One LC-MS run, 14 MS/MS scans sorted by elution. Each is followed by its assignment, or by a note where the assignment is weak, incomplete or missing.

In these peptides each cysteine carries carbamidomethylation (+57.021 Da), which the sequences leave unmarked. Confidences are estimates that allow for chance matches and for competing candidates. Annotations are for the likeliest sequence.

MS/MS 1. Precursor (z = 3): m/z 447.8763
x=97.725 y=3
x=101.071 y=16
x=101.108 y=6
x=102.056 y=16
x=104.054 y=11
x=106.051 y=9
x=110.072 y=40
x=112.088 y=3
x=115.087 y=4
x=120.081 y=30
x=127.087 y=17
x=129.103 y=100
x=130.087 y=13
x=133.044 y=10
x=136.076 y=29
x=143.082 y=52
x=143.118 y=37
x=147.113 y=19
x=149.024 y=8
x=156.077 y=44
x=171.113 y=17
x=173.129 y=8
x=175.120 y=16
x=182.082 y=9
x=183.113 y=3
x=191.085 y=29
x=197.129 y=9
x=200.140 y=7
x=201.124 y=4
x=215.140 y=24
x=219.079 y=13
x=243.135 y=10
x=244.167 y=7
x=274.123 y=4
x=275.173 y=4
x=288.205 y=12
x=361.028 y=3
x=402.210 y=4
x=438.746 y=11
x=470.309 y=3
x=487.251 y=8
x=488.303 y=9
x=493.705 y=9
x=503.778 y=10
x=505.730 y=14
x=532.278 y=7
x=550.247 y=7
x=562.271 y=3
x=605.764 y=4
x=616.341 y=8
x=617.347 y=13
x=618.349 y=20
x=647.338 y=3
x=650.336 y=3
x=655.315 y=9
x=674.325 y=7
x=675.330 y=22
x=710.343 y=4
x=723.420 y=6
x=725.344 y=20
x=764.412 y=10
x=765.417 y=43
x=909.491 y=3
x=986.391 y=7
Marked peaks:
147.113  y1 +K
275.173  y3 +GA
487.251  y5 +PD
493.705  y9²⁺
550.247  y10²⁺ +L
243.135  b2 +IE
129.103  y1-H2O
130.087  y1-NH3
200.140  y2-H2O
201.124  y2-NH3
605.764  y11-H2O²⁺
215.140  a2
101.108  imm. K
102.056  imm. E
110.072  imm. H
133.044  imm. C(cam)
Candidates, best first:
* IELSCDHPDGAK, medium, 75%
* another sequence or form, very low, 25%

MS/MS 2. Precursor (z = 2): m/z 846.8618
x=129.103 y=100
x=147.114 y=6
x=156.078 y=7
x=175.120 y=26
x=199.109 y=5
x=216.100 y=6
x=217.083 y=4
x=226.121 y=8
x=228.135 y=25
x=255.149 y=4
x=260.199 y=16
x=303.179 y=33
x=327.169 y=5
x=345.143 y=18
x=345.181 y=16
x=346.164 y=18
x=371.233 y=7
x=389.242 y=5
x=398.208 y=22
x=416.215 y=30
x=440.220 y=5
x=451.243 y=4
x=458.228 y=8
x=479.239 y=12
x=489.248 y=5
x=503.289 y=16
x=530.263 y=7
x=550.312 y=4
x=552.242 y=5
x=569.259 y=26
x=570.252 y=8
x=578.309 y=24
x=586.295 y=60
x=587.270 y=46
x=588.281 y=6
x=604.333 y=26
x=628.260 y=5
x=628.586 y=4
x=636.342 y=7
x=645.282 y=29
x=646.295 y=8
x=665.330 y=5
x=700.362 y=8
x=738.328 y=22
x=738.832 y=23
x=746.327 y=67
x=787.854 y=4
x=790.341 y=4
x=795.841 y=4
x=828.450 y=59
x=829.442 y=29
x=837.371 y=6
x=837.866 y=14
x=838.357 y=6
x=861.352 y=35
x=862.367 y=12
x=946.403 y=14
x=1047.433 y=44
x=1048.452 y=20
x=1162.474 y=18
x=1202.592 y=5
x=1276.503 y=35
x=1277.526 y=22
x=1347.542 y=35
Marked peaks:
175.120  y1 +R
303.179  y2 +Q
489.248  y4 +GE
586.295  y5 +P
746.327  y6 +C
861.352  y7 +D
1047.433  y8 +W
1162.474  y9 +D
1276.503  y10 +N
1347.542  y11 +A
738.328  y12²⁺ +K
795.841  y13²⁺ +D
217.083  b2 +TD
345.181  b3 +K
416.215  b4 +A
530.263  b5 +N
645.282  b6 +D
946.403  b8 +WD
569.259  y5-NH3
327.169  b3-H2O
398.208  b4-H2O
628.260  b6-NH3
738.832  y12²⁺+i
Candidates, best first:
* TDKANDWDCPGEQR as its M+1 isotope, high, 99%
Molecular formula: C68H102N22O27S
Source protein: Uncharacterized protein (NEMVEDRAFT_v1g207973, A7S7G4)

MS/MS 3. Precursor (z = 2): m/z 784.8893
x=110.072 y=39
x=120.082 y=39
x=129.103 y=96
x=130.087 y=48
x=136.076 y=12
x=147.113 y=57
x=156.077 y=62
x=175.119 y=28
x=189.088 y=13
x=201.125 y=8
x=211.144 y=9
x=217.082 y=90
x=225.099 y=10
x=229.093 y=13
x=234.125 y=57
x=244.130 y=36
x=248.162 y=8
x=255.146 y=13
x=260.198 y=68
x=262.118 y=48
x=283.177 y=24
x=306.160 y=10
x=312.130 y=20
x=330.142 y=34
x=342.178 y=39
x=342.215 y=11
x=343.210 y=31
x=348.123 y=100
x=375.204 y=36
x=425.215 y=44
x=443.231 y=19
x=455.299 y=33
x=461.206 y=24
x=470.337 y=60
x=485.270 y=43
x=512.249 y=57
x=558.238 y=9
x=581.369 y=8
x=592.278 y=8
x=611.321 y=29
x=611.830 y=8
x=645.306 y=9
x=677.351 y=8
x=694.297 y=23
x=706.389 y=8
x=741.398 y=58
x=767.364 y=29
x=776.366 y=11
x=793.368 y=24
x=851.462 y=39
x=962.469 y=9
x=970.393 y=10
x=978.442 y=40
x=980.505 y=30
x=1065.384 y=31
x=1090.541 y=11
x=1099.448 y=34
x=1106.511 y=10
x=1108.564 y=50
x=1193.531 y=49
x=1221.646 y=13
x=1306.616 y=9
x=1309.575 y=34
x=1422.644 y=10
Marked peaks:
147.113  y1 +K
260.198  y2 +L
470.337  y4 +PI
851.462  y7 +HDE
980.505  y8 +E
1108.564  y9 +Q
1221.646  y10 +I
611.321  y10²⁺
217.082  b2 +SE
348.123  b3 +M
461.206  b4 +I
970.393  b8
1099.448  b9 +E
1309.575  b11 +PI
1422.644  b12 +L
129.103  y1-H2O
130.087  y1-NH3
581.369  y5-H2O
189.088  a2
776.366  parent-NH3²⁺
110.072  imm. H
Candidates, best first:
* SEMIQEHDEPILK, high, 99%
Molecular formula: C67H109N17O24S
Mass error: +5.6 ppm
Source protein: Nucleosome assembly protein 1-like 1 (NEMVEDRAFT_v1g236778, A7RZK7)

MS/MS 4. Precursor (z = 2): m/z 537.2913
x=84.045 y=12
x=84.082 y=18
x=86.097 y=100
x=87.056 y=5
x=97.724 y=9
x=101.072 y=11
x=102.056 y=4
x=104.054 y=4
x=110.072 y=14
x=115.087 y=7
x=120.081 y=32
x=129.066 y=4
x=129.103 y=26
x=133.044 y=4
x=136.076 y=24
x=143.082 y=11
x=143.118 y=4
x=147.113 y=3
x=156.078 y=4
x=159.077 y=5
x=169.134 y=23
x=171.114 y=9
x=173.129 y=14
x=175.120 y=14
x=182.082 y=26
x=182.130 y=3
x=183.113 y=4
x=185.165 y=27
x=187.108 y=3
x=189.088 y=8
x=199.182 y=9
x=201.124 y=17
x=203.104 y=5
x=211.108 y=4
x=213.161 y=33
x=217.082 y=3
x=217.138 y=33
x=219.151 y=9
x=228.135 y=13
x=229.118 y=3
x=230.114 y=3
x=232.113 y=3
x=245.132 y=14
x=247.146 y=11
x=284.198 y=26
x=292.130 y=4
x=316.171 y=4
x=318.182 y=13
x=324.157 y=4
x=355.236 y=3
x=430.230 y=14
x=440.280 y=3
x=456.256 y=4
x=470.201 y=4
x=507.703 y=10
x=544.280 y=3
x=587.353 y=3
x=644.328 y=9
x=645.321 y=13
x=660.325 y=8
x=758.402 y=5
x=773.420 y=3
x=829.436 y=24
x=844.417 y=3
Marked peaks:
147.113  y1 +K
430.230  y4 +PEG
544.280  y5 +N
645.321  y6 +T
758.402  y7 +L
829.436  y8 +A
245.132  b2 +IM
316.171  b3 +A
129.103  y1-H2O
187.108  y2-NH3
217.138  a2
84.045  imm. E-H2O
84.082  imm. K-NH3
86.097  imm. L/I
87.056  imm. N
102.056  imm. E
104.054  imm. M
Candidates, best first:
* IMALTNPEGK, fairly high, 90%
Molecular formula: C46H80N12O15S
Mass error: +8.7 ppm
Source protein: phosphoenolpyruvate carboxykinase (GTP) (NEMVEDRAFT_v1g103590, A7S418)

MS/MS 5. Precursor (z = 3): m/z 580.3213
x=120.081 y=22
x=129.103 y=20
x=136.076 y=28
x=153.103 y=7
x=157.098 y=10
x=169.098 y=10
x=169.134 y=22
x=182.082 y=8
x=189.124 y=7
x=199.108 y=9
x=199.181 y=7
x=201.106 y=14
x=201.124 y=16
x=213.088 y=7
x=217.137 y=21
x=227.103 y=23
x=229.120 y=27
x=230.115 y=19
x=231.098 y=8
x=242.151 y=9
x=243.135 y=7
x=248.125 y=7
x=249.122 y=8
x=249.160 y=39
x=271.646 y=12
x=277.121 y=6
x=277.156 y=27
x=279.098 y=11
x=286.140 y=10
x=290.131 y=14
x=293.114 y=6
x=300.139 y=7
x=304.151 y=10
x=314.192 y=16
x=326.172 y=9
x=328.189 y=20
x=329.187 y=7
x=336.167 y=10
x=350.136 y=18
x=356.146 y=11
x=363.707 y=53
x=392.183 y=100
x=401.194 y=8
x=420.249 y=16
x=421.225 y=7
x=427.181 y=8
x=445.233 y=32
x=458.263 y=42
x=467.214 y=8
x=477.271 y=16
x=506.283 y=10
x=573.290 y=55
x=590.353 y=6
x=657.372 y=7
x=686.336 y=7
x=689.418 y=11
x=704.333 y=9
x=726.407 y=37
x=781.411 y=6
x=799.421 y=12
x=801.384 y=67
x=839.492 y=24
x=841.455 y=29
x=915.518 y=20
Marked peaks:
573.290  y5
704.333  y6 +M
801.384  y7 +P
401.194  y7²⁺
445.233  b4
271.646  b5²⁺ +P
328.189  b6²⁺ +I
726.407  b7 +A
363.707  b7²⁺
839.492  b8 +I
420.249  b8²⁺
129.103  y1-H2O
201.124  y2-NH3
329.187  y3-H2O
199.108  int(PE-CO)
227.103  int(PE)
356.146  int(PEE)
427.181  int(PEEA)
Candidates, best first:
* HAHVPIAIVPMPEEAK, high, 99%
Molecular formula: C79H127N21O21S
Mass error: +10.6 ppm
Source protein: UspA domain-containing protein (NEMVEDRAFT_v1g242155, A7S1B4)

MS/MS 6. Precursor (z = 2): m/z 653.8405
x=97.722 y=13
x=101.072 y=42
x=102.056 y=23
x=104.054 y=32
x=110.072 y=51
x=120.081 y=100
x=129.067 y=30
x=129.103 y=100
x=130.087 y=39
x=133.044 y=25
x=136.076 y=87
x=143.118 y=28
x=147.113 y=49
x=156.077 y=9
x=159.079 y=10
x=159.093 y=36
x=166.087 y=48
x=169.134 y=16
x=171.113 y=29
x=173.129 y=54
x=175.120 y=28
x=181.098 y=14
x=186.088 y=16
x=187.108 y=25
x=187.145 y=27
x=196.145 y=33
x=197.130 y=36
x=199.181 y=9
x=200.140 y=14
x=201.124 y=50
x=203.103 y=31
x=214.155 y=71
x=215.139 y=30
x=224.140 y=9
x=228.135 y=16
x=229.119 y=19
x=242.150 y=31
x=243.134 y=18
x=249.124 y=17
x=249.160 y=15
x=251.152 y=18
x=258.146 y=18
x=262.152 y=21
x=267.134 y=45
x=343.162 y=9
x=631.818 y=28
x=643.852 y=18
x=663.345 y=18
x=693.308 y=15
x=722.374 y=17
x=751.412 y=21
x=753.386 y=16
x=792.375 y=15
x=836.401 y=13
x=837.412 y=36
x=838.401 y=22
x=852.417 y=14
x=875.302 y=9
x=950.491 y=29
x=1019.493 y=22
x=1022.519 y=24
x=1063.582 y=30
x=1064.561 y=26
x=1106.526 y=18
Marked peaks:
166.087  y1 +F
267.134  y2 +T
171.113  b2 +IG
753.386  b8
249.124  y2-H2O
1022.519  b11-H2O
143.118  a2
110.072  imm. H
120.081  imm. F
Candidates, best first:
* IGTSGTHVSVTTF, medium, 65%
* another sequence or form, very low, 35%

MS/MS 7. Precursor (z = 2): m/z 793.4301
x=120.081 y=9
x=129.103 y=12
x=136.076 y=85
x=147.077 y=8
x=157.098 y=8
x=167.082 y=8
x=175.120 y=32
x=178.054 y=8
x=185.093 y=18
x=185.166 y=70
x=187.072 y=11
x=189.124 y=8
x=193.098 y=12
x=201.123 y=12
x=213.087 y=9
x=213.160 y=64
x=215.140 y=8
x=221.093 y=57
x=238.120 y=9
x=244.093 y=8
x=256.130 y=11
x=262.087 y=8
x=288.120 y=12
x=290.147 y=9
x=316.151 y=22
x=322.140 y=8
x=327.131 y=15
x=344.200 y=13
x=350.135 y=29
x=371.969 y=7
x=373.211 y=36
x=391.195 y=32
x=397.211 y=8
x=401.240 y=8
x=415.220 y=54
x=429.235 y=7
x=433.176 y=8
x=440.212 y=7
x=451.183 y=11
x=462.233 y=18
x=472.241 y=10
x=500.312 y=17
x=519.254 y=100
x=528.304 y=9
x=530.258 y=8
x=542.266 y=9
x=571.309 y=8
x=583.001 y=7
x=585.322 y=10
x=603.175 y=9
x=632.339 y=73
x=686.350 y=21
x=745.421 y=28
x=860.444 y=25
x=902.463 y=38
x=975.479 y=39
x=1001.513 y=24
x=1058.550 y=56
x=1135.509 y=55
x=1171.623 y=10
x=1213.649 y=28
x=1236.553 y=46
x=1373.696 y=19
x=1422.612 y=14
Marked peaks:
189.124  y2 +AV
373.211  y4 +PS
902.463  y9
1001.513  y10 +V
1058.550  y11 +G
1171.623  y12 +I
1373.696  y14 +SD
213.160  b2 +VL
415.220  b4 +SD
528.304  b5 +I
585.322  b6 +G
1213.649  b12
397.211  b4-H2O
185.166  a2
500.312  a5
238.120  int(PSA-H2O)
256.130  int(PSA)
316.151  int(LSD)
429.235  int(LSDI)
Candidates, best first:
* VLSDIGVTDKANPSAV, fairly high, 90%
Molecular formula: C68H116N18O25
Mass error: +6.1 ppm
Source protein: Protein disulfide-isomerase (NEMVEDRAFT_v1g218982, A7SXD7)

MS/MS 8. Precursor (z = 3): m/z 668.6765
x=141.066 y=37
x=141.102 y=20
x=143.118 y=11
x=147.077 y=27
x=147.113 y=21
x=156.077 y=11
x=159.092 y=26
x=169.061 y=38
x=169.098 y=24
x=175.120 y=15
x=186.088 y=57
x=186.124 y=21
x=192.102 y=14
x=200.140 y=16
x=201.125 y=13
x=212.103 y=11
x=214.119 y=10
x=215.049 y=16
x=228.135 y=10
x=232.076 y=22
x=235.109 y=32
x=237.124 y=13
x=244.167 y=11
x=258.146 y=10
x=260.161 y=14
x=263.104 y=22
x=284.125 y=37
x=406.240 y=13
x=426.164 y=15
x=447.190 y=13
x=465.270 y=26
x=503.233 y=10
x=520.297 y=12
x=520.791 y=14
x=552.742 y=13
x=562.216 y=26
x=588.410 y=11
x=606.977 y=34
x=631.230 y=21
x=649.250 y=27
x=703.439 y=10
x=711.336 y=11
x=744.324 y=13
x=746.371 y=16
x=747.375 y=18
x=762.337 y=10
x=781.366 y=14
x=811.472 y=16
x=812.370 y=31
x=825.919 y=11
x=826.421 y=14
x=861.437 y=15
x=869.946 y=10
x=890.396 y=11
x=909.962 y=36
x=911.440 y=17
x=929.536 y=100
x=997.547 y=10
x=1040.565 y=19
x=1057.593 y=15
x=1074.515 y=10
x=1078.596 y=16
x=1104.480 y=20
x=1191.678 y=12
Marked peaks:
147.113  y1 +K
588.410  y5
703.439  y6 +D
929.536  y8 +PE
465.270  y8²⁺
1057.593  y9 +Q
825.919  y14²⁺
861.437  y15²⁺ +A
909.962  y16²⁺ +P
606.977  y16³⁺
186.088  b2 +AN
1040.565  y9-NH3
520.297  y9-H2O²⁺
520.791  y9-NH3²⁺
169.061  b2-NH3
284.125  int(PAD)
447.190  int(PADY)
562.216  int(PADYD)
649.250  int(PADYDS)
826.421  y14²⁺+i
Candidates, best first:
* ANPADYDSIQPEDKLSLK, fairly high, 90%
Molecular formula: C87H138N22O32
Mass error: +11.4 ppm
Source protein: aconitate hydratase (NEMVEDRAFT_v1g179073, A7RKR4)

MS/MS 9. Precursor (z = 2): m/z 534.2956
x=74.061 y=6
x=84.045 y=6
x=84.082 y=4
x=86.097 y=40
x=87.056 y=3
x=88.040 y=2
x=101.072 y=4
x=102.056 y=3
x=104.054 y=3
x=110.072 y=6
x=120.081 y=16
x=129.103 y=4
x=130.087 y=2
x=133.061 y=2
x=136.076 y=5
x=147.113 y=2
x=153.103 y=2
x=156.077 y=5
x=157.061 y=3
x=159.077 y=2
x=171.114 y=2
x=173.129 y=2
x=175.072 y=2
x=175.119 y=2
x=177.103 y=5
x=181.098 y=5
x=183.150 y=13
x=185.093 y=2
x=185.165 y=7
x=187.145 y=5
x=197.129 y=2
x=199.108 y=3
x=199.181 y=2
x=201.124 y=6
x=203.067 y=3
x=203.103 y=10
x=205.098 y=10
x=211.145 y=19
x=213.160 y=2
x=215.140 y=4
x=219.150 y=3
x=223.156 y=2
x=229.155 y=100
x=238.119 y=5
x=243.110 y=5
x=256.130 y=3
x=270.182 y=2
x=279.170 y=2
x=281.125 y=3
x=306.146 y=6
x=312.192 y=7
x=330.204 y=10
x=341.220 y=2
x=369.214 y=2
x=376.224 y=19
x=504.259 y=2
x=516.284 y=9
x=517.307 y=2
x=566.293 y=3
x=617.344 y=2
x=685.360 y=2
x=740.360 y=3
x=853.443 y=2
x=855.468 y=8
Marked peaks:
156.077  y1 +H
566.293  y5
740.360  y7 +SS
853.443  y8 +I
215.140  b2 +LT
197.129  b2-H2O
187.145  a2
74.061  imm. T
84.045  imm. E-H2O
86.097  imm. L/I
102.056  imm. E
110.072  imm. H
Candidates, best first:
* LTISSPLEAH, very low, 35%
* another sequence or form, medium, 65%

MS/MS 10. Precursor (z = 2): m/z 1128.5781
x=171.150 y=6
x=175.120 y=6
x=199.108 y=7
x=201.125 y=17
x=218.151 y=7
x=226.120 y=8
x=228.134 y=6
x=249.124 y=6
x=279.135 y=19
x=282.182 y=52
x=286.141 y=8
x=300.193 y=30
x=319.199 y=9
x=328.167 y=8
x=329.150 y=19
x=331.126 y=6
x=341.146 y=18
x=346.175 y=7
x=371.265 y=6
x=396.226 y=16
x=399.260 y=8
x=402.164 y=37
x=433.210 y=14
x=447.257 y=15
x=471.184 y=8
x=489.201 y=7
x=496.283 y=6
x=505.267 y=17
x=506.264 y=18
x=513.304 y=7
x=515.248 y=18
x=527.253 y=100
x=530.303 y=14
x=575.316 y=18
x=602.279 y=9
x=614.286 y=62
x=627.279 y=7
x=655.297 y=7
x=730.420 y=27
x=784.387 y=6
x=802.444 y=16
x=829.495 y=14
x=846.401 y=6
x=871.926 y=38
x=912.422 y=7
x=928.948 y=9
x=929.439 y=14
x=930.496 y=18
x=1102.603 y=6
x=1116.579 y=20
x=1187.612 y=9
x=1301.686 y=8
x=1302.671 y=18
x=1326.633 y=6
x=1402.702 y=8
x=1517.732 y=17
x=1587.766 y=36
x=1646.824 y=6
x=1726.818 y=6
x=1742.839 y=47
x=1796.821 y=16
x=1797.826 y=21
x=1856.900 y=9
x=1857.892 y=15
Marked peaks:
218.151  y2 +AK
319.199  y3 +T
447.257  y4 +Q
575.316  y5 +Q
802.444  y7 +NL
930.496  y8 +Q
1116.579  y9 +W
1187.612  y10 +A
1402.702  y12 +TN
1517.732  y13 +D
1742.839  y15 +PQ
871.926  y15²⁺
1856.900  y16 +N
928.948  y16²⁺
201.125  b2 +LS
300.193  b3 +V
399.260  b4 +V
513.304  b5 +N
282.182  b3-H2O
496.283  b5-NH3
371.265  a4
331.126  int(DTN)
341.146  int(PQD)
402.164  int(DTNA)
627.279  int(PQDTNA)
1857.892  y16+i
Candidates, best first:
* LSVVNPQDTNAWQNLQQTAK as its M+1 isotope, medium, 75%
* LSVVN(deam)PQDTNAWQNLQQTAK, very low, 15%
Source protein: Talin (NEMVEDRAFT_v1g159935, A7RL15)

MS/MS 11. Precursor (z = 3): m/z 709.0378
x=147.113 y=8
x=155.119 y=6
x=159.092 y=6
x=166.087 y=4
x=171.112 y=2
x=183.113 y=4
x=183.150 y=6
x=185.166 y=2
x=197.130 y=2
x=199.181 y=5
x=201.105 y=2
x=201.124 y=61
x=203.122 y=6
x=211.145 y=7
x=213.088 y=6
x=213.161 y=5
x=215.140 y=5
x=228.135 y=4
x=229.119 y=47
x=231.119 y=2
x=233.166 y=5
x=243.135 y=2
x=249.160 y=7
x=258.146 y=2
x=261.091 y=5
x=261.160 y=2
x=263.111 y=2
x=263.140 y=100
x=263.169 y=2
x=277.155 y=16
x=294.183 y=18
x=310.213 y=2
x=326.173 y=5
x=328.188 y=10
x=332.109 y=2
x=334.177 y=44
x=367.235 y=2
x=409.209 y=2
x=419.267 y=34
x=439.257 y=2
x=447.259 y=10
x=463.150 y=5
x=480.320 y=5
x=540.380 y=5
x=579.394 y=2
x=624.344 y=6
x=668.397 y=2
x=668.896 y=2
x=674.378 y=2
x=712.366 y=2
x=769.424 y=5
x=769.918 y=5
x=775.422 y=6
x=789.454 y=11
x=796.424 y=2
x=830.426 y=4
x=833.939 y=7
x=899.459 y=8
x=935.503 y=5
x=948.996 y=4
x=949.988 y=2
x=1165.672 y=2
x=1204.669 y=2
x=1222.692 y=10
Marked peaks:
147.113  y1 +K
294.183  y2 +F
409.209  y3 +D
789.454  y7
1165.672  y10 +TFK
1222.692  y11 +G
668.397  y12²⁺ +I
769.424  y14²⁺ +SD
833.939  y15²⁺ +E
899.459  y16²⁺ +M
948.996  y17²⁺ +V
229.119  b2 +DL
328.188  b3 +V
277.155  y2-NH3
674.378  y6-H2O
1204.669  y11-H2O
201.124  a2
332.109  int(ESD)
463.150  int(MESD)
668.896  y12²⁺+i
Candidates, best first:
* DLVMESDIGTFKPLGLDFK, high, 99%
Molecular formula: C97H153N21O30S
Mass error: +4.8 ppm
Source protein: Carboxypeptidase Q (NEMVEDRAFT_v1g186283, A7S6G6)

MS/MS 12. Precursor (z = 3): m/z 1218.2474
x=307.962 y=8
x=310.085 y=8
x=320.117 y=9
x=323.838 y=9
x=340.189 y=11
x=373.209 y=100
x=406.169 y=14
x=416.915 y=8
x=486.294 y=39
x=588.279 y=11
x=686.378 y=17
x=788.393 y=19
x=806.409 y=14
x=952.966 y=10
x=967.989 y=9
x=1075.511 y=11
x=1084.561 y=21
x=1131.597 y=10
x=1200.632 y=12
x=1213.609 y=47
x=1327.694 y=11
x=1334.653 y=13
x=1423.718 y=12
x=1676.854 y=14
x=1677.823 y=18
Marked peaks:
373.209  y3 +PEK
486.294  y4 +L
686.378  y6 +AE
1084.561  y10
1213.609  y11 +E
406.169  b3 +YNQ
806.409  b7
1423.718  y13-NH3
588.279  b5-H2O
788.393  b7-H2O
340.189  int(ELP)
Candidates, best first:
* YNQLSSLPDSLAN(deam)CSGIDEFNIEGNNIAELPEK, very low, 25%
* YNQLSSLPDSLANCSGIDEFNIEGNNIAELPEK as its M+1 isotope, very low, 15%
* YNQLSSLPDSLANCSGIDEFN(deam)IEGNNIAELPEK, very low, 15%
* another sequence or form, low, 45%

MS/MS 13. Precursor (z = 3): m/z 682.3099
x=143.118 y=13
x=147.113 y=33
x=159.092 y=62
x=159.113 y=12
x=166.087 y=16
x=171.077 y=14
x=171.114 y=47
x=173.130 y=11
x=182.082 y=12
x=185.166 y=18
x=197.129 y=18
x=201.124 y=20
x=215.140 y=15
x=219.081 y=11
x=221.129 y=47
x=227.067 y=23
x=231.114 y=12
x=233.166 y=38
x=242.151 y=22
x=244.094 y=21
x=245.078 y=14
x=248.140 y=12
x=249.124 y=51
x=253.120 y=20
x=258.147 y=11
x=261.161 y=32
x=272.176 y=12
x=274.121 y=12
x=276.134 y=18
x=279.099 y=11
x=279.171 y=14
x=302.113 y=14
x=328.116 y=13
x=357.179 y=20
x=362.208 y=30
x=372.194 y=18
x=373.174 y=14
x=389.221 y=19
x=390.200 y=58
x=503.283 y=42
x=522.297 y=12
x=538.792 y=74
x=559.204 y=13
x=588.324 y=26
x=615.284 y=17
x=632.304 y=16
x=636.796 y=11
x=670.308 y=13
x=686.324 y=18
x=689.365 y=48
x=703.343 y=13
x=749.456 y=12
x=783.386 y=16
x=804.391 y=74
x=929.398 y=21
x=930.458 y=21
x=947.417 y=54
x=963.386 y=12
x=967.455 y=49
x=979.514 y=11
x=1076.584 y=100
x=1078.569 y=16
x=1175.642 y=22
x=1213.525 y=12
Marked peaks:
147.113  y1 +K
390.200  y3 +NE
503.283  y4 +L
689.365  y5 +W
804.391  y6 +D
967.455  y7 +Y
1213.525  y9 +DM
276.134  b2 +QF
389.221  b3 +I
632.304  b5 +QD
703.343  b6 +A
947.417  b8 +ED
258.147  y2-H2O
373.174  y3-NH3
372.194  b3-NH3
615.284  b5-NH3
929.398  b8-H2O
248.140  a2
357.179  int(IQD)
159.092  imm. W
Candidates, best first:
* QFIQDAEDMYDWLNEK, high, 99%
Molecular formula: C91H129N21O31S
Mass error: +9.5 ppm
Source protein: Spectrin beta chain (NEMVEDRAFT_v1g165235, A7S1C0)

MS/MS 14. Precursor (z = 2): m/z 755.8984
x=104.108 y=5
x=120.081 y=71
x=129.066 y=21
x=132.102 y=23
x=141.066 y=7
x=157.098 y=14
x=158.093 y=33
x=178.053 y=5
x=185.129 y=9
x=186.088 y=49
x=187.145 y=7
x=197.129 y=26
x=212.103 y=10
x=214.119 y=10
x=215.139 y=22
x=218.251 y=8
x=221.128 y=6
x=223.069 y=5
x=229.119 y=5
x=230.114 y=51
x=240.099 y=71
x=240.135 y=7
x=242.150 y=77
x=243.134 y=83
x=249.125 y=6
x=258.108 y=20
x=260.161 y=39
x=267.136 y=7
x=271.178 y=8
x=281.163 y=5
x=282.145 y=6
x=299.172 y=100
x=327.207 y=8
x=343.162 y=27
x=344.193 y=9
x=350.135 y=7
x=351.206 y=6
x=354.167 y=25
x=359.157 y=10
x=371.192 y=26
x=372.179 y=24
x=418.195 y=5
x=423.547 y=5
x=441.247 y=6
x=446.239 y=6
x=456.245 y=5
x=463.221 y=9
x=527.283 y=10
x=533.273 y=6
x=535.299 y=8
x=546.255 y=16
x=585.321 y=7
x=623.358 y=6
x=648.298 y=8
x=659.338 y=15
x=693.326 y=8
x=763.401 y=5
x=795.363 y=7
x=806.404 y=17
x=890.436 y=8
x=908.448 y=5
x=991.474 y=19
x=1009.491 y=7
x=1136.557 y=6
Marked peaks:
132.102  y1 +L
260.161  y2 +Q
186.088  b2 +NA
299.172  b3 +L
446.239  b4 +F
533.273  b5 +S
648.298  b6 +D
795.363  b7 +F
908.448  b8 +L
1009.491  b9 +T
242.150  y2-H2O
243.134  y2-NH3
371.192  y3-H2O
372.179  y3-NH3
585.321  y5-H2O
281.163  b3-H2O
282.145  b3-NH3
890.436  b8-H2O
991.474  b9-H2O
158.093  a2
271.178  a3
185.129  int(AL)
187.145  int(LT-CO)
197.129  int(LT-H2O)
215.139  int(LT)
230.114  int(EQ-CO)
240.099  int(EQ-H2O)
258.108  int(EQ)
350.135  int(FSD)
463.221  int(LFSD)
120.081  imm. F
Candidates, best first:
* NALFSDFLTIEQL, high, 99%
Molecular formula: C70H107N15O22
Mass error: +7.1 ppm
Source protein: alpha-L-fucosidase (NEMVEDRAFT_v1g198796, A7RLD1)

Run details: Derived from Nematostella vectensis. Three female polyps per tube frozen in liquid nitrogen, lysed in 8 M urea/400 mM ammonium bicarbonate, centrifuged, BCA assay; 10 µg protein analysed by LC-MS/MS on Q Exactive Plus, label-free quantification, technical triplicates. The sample: material: whole polyps (3 females pooled); strain: North Carolina population; treatment: control (20 °C, normal conditions). Cleavage enzyme: trypsin. Peptide fragmentation: HCD.